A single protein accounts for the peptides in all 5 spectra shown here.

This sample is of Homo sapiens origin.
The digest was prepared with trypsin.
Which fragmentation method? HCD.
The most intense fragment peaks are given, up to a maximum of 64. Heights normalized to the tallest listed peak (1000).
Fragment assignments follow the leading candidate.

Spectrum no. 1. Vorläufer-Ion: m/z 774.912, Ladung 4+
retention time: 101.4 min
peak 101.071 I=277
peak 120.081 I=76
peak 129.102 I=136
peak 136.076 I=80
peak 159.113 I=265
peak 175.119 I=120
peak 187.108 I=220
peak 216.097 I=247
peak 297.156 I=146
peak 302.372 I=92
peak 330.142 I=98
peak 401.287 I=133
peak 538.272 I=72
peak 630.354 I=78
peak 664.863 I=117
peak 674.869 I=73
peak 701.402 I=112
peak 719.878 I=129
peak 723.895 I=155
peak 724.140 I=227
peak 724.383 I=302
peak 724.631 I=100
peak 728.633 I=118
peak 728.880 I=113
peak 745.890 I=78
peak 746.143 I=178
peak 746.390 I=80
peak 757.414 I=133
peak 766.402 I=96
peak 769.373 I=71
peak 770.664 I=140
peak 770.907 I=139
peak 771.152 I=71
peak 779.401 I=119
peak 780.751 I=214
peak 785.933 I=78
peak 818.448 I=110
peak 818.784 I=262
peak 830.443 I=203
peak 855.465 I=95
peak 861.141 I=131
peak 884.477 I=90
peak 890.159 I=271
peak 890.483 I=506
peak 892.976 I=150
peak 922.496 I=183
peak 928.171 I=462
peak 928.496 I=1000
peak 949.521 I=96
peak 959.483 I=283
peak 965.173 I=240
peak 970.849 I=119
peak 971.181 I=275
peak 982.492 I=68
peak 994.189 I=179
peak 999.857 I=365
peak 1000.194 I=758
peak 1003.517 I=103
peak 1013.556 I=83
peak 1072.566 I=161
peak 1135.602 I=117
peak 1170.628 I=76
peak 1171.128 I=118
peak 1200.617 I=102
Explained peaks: 175.12: y1 +R | 401.29: y3 +LL | 630.35: y5 +ND | 701.40: y6 +A | 830.44: y7 +E | 959.48: y8 +E | 1072.57: y9 +L | 1200.62: y10 +Q | 664.86: y11 2+ +K | 728.88: y12 2+ +Q | 892.98: y15 2+ +SQL | 949.52: y16 2+ +L | 1013.56: y17 2+ +K | 1170.63: y20 2+ +ANE | 780.75: y20 3+ | 818.45: y21 3+ +L | 861.14: y22 3+ +Q | 890.16: y23 3+ +S | 928.17: y24 3+ +N | 970.85: y25 3+ +Q | 999.86: y26 3+ +S | 187.11: b2 +VS | 719.88: y12-H2O 2+ | 884.48: y15-NH3 2+ | 297.16: b3-H2O | 159.11: a2 | 770.66: p-NH3 4+ | 330.14: int SQN | 101.07: imm. Q | 818.78: y21 3+ isotope | 971.18: y25 3+ isotope | 1000.19: y26 3+ isotope | 1171.13: y20 2+ isotope
Peptide matches: {"VSQNSQLANEKLSQLQKQLEEANDLLR": 0.99}

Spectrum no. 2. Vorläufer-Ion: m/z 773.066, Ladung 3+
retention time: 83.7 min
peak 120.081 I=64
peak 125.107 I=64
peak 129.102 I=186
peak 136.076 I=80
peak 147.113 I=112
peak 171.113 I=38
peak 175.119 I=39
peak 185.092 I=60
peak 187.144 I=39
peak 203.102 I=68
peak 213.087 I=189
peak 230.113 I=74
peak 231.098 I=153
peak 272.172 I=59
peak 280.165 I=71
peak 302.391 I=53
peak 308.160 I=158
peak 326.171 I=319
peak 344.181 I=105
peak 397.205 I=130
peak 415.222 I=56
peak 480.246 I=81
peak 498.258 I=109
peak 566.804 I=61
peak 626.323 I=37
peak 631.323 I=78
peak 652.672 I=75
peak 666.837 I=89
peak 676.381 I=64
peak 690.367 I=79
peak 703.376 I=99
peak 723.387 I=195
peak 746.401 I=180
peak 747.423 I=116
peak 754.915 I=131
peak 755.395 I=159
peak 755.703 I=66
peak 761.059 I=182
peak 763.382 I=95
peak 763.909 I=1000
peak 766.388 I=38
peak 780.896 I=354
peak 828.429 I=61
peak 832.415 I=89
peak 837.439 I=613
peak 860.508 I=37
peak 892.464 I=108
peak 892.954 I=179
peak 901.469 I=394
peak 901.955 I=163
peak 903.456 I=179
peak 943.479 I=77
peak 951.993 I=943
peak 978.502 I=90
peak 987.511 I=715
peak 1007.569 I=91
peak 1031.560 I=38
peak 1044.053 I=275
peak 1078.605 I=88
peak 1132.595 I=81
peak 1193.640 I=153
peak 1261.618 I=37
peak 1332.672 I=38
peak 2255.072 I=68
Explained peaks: 175.12: y1 +R | 703.38: y6 | 832.42: y7 +E | 903.46: y8 +A | 1132.60: y10 +TK | 566.80: y10 2+ | 631.32: y11 2+ +E | 1332.67: y12 +A | 666.84: y12 2+ | 723.39: y13 2+ +L | 780.90: y14 2+ +D | 837.44: y15 2+ +L | 901.47: y16 2+ +Q | 951.99: y17 2+ +T | 987.51: y18 2+ +A | 1044.05: y19 2+ +L | 231.10: b2 +ET | 344.18: b3 +L | 415.22: b4 +A | 828.43: y15-H2O 2+ | 892.46: y16-H2O 2+ | 892.95: y16-NH3 2+ | 943.48: y17-NH3 2+ | 978.50: y18-H2O 2+ | 213.09: b2-H2O | 326.17: b3-H2O | 397.21: b4-H2O | 498.26: b5-H2O | 203.10: a2 | 230.11: int TQ
Peptide matches: {"ETLATQLDLAETKAESEQLAR": 0.99}

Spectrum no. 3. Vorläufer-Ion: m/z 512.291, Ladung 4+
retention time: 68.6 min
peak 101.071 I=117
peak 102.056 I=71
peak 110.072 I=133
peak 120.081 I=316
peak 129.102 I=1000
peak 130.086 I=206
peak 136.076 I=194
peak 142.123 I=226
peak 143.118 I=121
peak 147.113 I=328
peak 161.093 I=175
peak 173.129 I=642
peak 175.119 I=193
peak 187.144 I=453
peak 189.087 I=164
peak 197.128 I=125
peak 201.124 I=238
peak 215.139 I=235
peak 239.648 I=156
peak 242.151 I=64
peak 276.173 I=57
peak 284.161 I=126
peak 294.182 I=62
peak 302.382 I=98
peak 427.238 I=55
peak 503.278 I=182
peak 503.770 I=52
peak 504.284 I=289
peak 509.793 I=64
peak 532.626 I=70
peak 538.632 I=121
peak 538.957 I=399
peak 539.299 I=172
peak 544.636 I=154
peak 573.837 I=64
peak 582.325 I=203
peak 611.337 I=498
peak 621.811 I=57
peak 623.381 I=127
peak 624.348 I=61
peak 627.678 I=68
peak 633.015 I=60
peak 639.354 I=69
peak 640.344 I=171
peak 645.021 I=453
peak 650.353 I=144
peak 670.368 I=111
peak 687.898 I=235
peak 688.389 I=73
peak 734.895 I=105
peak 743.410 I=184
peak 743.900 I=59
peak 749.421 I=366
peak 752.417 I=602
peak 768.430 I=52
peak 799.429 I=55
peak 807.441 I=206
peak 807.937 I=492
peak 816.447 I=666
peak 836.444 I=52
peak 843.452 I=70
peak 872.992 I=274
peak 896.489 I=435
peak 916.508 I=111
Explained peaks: 147.11: y1 +K | 503.28: y4 +NLE | 640.34: y5 +H | 768.43: y6 +K | 509.79: y8 2+ +HL | 573.84: y9 2+ +K | 623.38: y10 2+ +V | 687.90: y11 2+ +E | 752.42: y12 2+ +E | 816.45: y13 2+ +Q | 544.64: y13 3+ | 872.99: y14 2+ +L | 582.33: y14 3+ | 916.51: y15 2+ +S | 611.34: y15 3+ | 645.02: y16 3+ +T | 215.14: b2 +IT | 129.10: y1-H2O | 130.09: y1-NH3 | 743.41: y12-H2O 2+ | 743.90: y12-NH3 2+ | 807.44: y13-H2O 2+ | 807.94: y13-NH3 2+ | 197.13: b2-H2O | 284.16: b3-H2O | 187.14: a2 | 161.09: int TS-CO | 173.13: int SL-CO | 189.09: int TS | 201.12: int SL | 242.15: int LQ | 101.07: imm. Q | 102.06: imm. E | 110.07: imm. H
Peptide matches: {"ITSLQEEVKHLKHNLEK": 0.99}

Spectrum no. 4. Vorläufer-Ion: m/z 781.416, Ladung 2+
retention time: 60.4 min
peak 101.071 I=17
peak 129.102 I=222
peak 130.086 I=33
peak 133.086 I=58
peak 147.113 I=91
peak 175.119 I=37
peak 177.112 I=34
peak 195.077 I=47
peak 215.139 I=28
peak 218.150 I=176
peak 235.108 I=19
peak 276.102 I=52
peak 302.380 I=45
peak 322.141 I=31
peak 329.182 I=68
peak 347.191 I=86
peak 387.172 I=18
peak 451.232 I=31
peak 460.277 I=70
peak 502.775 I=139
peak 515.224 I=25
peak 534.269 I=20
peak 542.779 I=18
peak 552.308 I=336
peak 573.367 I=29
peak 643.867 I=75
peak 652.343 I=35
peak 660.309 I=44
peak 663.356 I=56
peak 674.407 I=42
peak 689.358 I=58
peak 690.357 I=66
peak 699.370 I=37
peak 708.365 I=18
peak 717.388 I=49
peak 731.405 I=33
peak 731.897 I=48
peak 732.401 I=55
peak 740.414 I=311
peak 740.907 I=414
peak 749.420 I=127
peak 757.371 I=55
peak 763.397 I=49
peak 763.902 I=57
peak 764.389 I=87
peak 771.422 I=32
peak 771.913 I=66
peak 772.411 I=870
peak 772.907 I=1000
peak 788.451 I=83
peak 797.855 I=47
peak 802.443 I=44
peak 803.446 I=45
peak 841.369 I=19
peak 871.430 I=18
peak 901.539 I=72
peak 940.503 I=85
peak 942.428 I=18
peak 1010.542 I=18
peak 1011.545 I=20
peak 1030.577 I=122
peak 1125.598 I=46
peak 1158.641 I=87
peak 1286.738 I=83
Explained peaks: 147.11: y1 +K | 218.15: y2 +A | 347.19: y3 +E | 460.28: y4 +L | 573.37: y5 +L | 674.41: y6 +T | 788.45: y7 +N | 901.54: y8 +I | 1030.58: y9 +E | 1158.64: y10 +Q | 1286.74: y11 +K | 643.87: y11 2+ | 717.39: y12 2+ +M[Oxidation] | 276.10: b2 +QM[Oxidation] | 708.37: b12 2+ | 129.10: y1-H2O | 130.09: y1-NH3 | 329.18: y3-H2O | 771.42: y7-NH3 | 387.17: b3-NH3 | 515.22: b4-NH3 | 542.78: b9-H2O 2+ | 699.37: b12-H2O 2+ | 101.07: a1 | 749.42: p-CH4SO 2+ | 772.41: p-H2O 2+ | 772.91: p-NH3 2+ | 215.14: int TL
Peptide matches: {"QM[Oxidation]KQEINTLLEAK": 0.99}
Probably mixed in: YASINAHLGIEQSR, charge 2, m/z 779.90; its peaks: 175.12: y1 | 235.11: b2 | 322.14: b3 | 689.36: y6 | 802.44: y7 | 1010.54: y9

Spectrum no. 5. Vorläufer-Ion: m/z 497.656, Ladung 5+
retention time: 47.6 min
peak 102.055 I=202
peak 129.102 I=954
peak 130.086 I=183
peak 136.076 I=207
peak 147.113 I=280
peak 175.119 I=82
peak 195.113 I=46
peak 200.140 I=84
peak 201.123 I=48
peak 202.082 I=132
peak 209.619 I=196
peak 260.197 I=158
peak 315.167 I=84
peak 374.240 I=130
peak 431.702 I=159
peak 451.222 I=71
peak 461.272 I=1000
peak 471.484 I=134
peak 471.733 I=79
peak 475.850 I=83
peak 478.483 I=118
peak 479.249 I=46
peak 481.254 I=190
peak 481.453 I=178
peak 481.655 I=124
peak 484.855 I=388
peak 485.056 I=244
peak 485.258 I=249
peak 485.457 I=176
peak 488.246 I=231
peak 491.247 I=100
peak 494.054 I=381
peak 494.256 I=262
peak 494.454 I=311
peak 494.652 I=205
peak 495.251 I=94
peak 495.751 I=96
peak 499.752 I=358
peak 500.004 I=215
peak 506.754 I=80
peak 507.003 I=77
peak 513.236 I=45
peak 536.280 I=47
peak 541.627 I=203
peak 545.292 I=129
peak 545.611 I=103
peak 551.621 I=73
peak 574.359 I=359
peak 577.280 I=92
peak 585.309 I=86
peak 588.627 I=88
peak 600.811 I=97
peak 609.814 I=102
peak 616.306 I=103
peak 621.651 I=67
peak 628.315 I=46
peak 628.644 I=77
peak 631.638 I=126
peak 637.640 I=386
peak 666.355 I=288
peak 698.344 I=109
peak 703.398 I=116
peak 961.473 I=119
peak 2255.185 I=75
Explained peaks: 147.11: y1 +K | 260.20: y2 +L | 374.24: y3 +N | 461.27: y4 +S | 574.36: y5 +I | 703.40: y6 +E | 545.29: y9 2+ +KEE | 609.81: y10 2+ +E | 666.36: y11 2+ +L | 541.63: y13 3+ +YK | 431.70: b7 2+ | 513.24: b8 2+ +Y | 577.28: b9 2+ +K | 698.34: b11 2+ +LE | 637.64: b15 3+ | 129.10: y1-H2O | 130.09: y1-NH3 | 600.81: y10-H2O 2+ | 484.86: p-CH4SO 5+ | 494.05: p-H2O 5+ | 494.26: p-NH3 5+ | 200.14: int KA | 201.12: int IS | 202.08: int SN | 315.17: int ISN | 102.06: imm. E | 136.08: imm. Y | 485.06: p-CH4SO 5+ isotope | 485.26: p-CH4SO 5+ 2nd isotope | 485.46: p-CH4SO 5+ 3rd isotope | 494.45: p-NH3 5+ isotope | 494.65: p-NH3 5+ 2nd isotope
Peptide matches: {"M[Oxidation]KKAEEEYKLEKEEEISNLK": 0.99}

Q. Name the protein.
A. Rho-associated protein kinase 1 (ROCK1, Q13464).

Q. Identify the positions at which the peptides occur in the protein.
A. VSQNSQLANEKLSQLQKQLEEANDLLR (529-555), ITSLQEEVKHLKHNLEK (631-647), QMKQEINTLLEAK (806-818), ETLATQLDLAETKAESEQLAR (886-906), MKKAEEEYKLEKEEEISNLK (966-985).

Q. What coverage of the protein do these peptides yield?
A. covered=98; length=1354 residues; coverage=7%